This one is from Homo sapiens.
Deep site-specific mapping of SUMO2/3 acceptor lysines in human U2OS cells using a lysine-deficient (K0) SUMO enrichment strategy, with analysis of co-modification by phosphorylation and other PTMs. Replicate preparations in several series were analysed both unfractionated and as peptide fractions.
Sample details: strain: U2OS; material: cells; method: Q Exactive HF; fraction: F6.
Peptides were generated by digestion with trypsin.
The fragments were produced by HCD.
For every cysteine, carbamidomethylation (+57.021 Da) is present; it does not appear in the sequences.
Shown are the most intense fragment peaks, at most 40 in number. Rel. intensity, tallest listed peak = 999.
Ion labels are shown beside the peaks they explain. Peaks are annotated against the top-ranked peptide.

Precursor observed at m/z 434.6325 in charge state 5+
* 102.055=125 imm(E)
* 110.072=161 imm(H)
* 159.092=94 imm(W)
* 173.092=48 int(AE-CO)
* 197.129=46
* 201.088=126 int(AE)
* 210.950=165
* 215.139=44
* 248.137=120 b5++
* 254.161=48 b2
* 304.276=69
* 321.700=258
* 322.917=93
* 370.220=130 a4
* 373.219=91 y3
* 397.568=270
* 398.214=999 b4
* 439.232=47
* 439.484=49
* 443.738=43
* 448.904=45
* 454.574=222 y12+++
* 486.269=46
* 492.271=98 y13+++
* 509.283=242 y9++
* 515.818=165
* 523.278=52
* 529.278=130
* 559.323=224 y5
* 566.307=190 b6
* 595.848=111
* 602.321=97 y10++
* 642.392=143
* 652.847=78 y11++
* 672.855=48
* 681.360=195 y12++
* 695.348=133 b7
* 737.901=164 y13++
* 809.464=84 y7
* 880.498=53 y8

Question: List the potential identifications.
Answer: RPSGPAELGTWHALHSVTPR (99%)

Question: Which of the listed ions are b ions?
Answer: b2, b4, b5, b6 and b7.